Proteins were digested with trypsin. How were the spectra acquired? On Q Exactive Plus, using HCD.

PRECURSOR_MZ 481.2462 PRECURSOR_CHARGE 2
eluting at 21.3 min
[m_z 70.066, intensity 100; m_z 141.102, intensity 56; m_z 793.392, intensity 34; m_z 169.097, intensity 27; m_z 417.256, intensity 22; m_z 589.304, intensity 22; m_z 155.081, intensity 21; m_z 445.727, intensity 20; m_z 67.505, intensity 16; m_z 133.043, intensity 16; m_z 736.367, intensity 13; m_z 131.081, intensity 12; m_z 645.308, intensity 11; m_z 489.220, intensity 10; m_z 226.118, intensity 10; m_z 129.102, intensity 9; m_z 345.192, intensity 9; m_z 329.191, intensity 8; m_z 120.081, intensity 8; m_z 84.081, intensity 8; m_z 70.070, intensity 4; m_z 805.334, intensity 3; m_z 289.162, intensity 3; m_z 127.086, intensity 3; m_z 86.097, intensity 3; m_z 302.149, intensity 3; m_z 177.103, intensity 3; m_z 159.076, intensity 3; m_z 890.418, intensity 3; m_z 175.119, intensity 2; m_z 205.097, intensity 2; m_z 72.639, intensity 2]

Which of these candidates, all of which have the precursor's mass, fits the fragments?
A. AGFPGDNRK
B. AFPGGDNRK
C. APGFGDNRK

Which one? C, APGFGDNRK.

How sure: 0.99
Fragment ions:
ion	m/z
imm(P)	70.066
a2	141.102
y7	793.392
b2	169.097
y3	417.256
y5	589.304
PG internal	155.081
y8++	445.727
y6	736.367
b3	226.118
y1-H2O	129.102
imm(F)	120.081
imm(K-NH3)	84.081
PG-CO internal	127.086
PGF internal	302.149
GF-CO internal	177.103
GF internal	205.097